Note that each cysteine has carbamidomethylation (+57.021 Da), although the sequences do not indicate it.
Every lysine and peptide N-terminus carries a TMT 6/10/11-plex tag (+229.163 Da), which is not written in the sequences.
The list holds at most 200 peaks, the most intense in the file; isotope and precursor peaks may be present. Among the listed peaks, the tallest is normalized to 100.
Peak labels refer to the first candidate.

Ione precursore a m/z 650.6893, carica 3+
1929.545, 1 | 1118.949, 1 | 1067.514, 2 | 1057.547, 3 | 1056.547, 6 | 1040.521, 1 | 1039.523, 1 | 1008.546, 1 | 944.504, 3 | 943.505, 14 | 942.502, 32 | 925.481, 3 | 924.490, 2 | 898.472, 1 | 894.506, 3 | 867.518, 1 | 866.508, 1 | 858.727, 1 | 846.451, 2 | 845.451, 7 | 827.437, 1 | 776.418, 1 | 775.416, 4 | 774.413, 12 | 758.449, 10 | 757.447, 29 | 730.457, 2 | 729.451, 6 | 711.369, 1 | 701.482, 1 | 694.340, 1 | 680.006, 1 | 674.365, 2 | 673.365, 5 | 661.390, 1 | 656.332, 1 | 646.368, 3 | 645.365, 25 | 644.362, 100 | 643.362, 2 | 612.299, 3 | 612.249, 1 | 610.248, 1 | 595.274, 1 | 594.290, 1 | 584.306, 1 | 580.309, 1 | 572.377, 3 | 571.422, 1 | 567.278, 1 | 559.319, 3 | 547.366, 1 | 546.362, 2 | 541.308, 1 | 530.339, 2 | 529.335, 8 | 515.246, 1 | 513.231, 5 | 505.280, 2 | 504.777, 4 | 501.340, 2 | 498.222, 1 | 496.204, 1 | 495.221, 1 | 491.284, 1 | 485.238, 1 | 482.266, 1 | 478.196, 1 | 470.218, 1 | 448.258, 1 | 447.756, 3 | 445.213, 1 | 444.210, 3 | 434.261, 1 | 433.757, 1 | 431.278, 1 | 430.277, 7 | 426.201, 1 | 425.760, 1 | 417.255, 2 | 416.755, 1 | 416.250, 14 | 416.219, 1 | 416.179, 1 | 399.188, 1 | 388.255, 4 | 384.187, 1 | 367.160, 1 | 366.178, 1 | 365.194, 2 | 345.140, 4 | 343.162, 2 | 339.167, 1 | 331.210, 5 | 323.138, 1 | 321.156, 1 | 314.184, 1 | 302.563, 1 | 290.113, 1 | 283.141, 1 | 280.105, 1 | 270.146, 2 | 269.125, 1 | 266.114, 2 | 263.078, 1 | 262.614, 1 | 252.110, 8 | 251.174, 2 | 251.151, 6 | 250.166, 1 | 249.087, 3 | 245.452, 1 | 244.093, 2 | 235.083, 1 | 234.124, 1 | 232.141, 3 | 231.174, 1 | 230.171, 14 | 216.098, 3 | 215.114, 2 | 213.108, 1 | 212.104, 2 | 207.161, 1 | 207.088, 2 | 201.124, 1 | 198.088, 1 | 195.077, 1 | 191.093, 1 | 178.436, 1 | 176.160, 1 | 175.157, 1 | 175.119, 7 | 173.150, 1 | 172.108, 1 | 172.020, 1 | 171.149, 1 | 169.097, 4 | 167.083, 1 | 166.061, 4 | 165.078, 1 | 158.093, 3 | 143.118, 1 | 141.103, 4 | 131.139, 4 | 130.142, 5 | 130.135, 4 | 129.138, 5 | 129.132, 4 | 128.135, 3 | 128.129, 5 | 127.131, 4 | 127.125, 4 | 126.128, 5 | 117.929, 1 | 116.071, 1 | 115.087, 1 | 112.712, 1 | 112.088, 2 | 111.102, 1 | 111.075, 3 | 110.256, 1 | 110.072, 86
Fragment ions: 175.119 -> y1 +R, 232.141 -> y2 +G, 331.210 -> y3 +V, 430.277 -> y4 +V, 559.319 -> y5 +E, 673.365 -> y6 +N, 774.413 -> y7 +T, 845.451 -> y8 +A, 942.502 -> y9 +P, 1056.547 -> y10 +N, 711.369 -> y13++ +DIH, 416.250 -> b1 +W, 529.335 -> b2 +I, 644.362 -> b3 +D, 757.447 -> b4 +I, 894.506 -> b5 +H, 447.756 -> b5++, 1008.546 -> b6 +N, 504.777 -> b6++, 158.093 -> y1-NH3, 215.114 -> y2-NH3, 314.184 -> y3-NH3, 541.308 -> y5-H2O, 656.332 -> y6-NH3, 827.437 -> y8-H2O, 924.490 -> y9-H2O, 925.481 -> y9-NH3, 1039.523 -> y10-NH3, 580.309 -> b8-NH3++, 388.255 -> a1, 501.340 -> a2, 729.451 -> a4, 866.508 -> a5, 141.103 -> int(PA-CO), 169.097 -> int(PA), 198.088 -> int(TN-H2O), 212.104 -> int(NP), 216.098 -> int(TN), 244.093 -> int(NE), 251.151 -> int(IH), 252.110 -> int(HN), 270.146 -> int(PAT), 283.141 -> int(NPA), 343.162 -> int(NEV), 345.140 -> int(TNE), 365.194 -> int(IHN), 366.178 -> int(DIH), 384.187 -> int(NPAT), 416.179 -> int(ATNE), 444.210 -> int(TNEV), 513.231 -> int(PATNE), 612.299 -> int(PATNEV), 110.072 -> imm. H, 112.088 -> imm. R-NH3, 230.171 -> cleaved tag, 126.128 -> tag reporter, 127.125 -> tag reporter, 127.131 -> tag reporter, 128.129 -> tag reporter, 128.135 -> tag reporter, 129.132 -> tag reporter, 129.138 -> tag reporter, 130.135 -> tag reporter, 130.142 -> tag reporter, 131.139 -> tag reporter, 111.075 -> imm. H iso1, 213.108 -> int(NP) iso1, 231.174 -> cleaved tag iso1, 417.255 -> b1 iso1, 431.278 -> y4 iso1, 445.213 -> int(TNEV) iso1, 448.258 -> b5++ iso1, 505.280 -> b6++ iso1, 530.339 -> b2 iso1, 645.365 -> b3 iso1, 646.368 -> b3 iso2, 674.365 -> y6 iso1, 730.457 -> a4 iso1, 758.449 -> b4 iso1, 775.416 -> y7 iso1, 776.418 -> y7 iso2, 846.451 -> y8 iso1, 867.518 -> a5 iso1, 943.505 -> y9 iso1, 944.504 -> y9 iso2, 1040.521 -> y10-NH3 iso1, 1057.547 -> y10 iso1
Candidate sequences:
1) WIDIHNPATNEVVGR (99%)
Calculated mass: 1949.0322 Da
Mass error: +7.1 ppm
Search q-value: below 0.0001
Taxon: Mus musculus

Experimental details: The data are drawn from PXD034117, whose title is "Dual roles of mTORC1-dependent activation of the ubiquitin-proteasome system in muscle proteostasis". Sampled organism(s): Mus musculus. Experimental condition: material: skeletal muscle. The digestion used trypsin. Measured on Q Exactive HF.